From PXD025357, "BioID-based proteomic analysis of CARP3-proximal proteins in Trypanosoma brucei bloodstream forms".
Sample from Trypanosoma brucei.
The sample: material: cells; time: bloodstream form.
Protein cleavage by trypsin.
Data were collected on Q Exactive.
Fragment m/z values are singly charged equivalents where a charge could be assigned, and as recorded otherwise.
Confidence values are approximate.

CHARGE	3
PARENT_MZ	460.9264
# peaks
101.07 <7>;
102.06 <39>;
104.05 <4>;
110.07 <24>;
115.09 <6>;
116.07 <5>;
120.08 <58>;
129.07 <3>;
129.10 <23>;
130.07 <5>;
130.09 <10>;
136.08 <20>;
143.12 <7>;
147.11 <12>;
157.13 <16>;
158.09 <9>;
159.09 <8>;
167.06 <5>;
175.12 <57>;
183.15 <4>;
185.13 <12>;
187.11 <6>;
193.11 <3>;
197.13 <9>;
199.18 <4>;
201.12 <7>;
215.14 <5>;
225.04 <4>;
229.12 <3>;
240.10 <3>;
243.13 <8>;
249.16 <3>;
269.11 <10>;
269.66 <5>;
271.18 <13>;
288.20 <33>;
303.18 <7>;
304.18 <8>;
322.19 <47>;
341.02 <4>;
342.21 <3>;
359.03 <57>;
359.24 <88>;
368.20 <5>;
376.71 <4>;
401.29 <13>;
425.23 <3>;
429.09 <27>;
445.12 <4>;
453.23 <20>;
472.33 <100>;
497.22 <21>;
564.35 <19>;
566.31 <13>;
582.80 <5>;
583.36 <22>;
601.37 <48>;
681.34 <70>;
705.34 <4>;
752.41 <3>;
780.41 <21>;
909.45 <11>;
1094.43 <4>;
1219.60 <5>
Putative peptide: ALHMLDVELAIR
Posterior probability: 0.99
Elemental formula: C61H105N17O17S | Monoisotopic mass: 1379.7595 Da | Bond coverage: 10 of 11 | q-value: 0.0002 | Species: Trypanosoma brucei | Neutral mass: 1379.757 Da | Residues the ladder does not order: A1-L2
Identified fragments:
- 102.06: Imm-E
- 104.05: Imm-M
- 110.07: Imm-H
- 157.13: a2
- 158.09: y1-NH3
- 175.12: y1
- 185.13: b2
- 201.12: internal LD-CO
- 215.14: internal EL-CO
- 229.12: internal LD
- 243.13: internal EL
- 269.11: internal HM
- 271.18: y2-NH3
- 288.20: y2
- 304.18: b3-H2O
- 322.19: b3
- 342.21: y3-NH3
- 359.24: y3
- 425.23: a4
- 453.23: b4
- 472.33: y4
- 497.22: internal HMLD
- 566.31: b5
- 583.36: y5-H2O
- 601.37: y5
- 681.34: b6
- 752.41: a7
- 780.41: b7
- 909.45: b8